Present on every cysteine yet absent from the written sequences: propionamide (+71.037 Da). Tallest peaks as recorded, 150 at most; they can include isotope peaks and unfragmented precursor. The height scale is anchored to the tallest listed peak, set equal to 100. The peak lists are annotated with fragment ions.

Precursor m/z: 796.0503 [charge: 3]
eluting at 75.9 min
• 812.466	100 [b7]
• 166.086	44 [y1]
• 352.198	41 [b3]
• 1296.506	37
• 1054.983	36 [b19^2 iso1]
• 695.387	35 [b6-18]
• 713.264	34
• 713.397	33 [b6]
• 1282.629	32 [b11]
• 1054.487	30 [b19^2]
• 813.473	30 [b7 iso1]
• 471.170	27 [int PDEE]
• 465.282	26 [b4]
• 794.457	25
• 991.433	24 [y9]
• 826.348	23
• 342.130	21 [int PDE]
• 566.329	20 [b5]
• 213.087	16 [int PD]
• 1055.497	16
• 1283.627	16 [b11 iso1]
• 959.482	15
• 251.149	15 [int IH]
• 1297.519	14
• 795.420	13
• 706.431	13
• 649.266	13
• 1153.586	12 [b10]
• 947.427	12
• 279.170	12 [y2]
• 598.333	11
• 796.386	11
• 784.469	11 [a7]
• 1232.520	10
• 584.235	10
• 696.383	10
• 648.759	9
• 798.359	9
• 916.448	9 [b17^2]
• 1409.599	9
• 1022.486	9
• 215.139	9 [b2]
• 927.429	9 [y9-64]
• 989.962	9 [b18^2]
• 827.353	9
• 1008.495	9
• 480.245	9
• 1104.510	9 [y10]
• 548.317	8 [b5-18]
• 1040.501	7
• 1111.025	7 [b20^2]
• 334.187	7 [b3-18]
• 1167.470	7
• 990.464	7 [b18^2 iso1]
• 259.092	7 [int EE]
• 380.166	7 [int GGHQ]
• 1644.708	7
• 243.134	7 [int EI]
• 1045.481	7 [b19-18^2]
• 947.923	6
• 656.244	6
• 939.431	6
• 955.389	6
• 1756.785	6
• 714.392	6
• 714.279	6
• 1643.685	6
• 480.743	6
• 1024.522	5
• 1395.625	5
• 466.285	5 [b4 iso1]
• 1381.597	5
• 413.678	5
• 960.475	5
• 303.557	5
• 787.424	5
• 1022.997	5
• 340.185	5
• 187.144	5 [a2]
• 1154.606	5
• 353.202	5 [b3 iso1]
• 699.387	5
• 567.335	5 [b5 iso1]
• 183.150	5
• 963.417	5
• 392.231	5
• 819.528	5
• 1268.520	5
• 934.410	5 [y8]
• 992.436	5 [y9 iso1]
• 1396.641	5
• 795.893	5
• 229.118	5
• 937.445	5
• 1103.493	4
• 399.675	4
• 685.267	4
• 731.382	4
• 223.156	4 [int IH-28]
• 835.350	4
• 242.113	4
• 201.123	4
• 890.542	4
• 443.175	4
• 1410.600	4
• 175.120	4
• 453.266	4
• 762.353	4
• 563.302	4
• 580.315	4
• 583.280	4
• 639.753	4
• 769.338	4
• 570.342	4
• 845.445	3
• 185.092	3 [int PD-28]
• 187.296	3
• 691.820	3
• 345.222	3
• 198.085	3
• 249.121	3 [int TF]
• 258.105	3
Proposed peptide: TIHLTFVPDEEIGGHQGM[Oxidation]ELF
Reliability: very high
Modified residues: oxidation on M18
Error: -0.8 ppm
Precursor neutral mass: 2385.129 Da
Cleavage: one end was not made by the enzyme
Order taken from the database: T1-I2, P8-E10, G14-G17

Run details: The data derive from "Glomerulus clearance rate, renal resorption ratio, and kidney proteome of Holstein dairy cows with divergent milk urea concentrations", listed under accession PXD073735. The sample comes from Bos taurus. Recorded for this sample: strain: German Holstein; material: kidney cortex and medulla; medium: total mixed ration, 15% crude protein. The digest was prepared with trypsin. Spectra were acquired on Q Exactive HF.